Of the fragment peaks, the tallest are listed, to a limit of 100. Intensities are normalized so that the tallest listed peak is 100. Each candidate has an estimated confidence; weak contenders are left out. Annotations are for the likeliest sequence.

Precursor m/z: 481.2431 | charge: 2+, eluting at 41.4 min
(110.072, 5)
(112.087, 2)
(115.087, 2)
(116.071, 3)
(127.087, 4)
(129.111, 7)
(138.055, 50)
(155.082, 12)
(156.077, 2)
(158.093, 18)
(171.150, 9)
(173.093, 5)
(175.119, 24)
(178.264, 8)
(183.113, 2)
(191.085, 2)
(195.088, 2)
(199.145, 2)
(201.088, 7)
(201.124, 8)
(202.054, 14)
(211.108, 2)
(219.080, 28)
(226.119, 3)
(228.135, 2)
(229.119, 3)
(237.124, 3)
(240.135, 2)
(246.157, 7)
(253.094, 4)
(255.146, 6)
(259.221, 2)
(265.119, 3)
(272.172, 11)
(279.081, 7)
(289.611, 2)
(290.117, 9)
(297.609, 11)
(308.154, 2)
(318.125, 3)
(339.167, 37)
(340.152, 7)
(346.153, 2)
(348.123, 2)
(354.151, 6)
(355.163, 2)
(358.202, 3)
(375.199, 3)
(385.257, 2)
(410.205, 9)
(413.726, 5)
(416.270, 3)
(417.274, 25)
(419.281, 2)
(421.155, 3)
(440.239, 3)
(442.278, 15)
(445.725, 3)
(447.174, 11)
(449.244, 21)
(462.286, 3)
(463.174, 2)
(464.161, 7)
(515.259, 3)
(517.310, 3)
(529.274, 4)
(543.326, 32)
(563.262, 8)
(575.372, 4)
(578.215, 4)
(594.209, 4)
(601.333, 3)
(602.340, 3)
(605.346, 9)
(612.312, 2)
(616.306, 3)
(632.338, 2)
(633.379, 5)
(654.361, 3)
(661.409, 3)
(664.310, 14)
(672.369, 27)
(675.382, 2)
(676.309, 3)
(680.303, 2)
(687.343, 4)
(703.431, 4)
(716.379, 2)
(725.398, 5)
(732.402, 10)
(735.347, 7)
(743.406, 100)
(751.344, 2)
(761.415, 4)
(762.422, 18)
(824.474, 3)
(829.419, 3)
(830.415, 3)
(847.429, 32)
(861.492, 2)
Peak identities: 175.119 (y1); 272.172 (y2); 385.257 (y3); 442.278 (y4); 543.326 (y5); 672.369 (y6); 743.406 (y7); 445.725 (y8 2+); 219.080 (b2); 290.117 (b3); 158.093 (y1-NH3); 255.146 (y2-NH3); 654.361 (y6-H2O); 725.398 (y7-H2O); 413.726 (y8-CH4SO 2+); 155.082 (b2-CH4SO); 226.119 (b3-CH4SO); 355.163 (b4-CH4SO); 191.085 (a2); 449.244 (parent-CH4SO 2+); 348.123 (int M[Oxidation]AE); 112.087 (imm. R-NH3)
Suggested sequence: AM[Oxidation]AETGLPR, 0.99
Modified residues: oxidation on M2; Molecular formula: C39H68N12O14S; Protein match: Probable aldehyde dehydrogenase protein (RHE_PF00534, Q2JYB3); Location: 88-96; Species: Rhizobium etli; Measured neutral mass: 960.472 Da; Stretches of unproven order: none

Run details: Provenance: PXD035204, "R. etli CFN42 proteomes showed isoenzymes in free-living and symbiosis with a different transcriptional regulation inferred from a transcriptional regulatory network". Sample species: Rhizobium etli CFN 42. The sample: strain: CFN42; material: free-living cells; setting: free-living culture; time: 6 h growth; medium: minimal medium with ammonium chloride and succinate. enzyme=trypsin. Instrument: LTQ; fragmentation: HCD.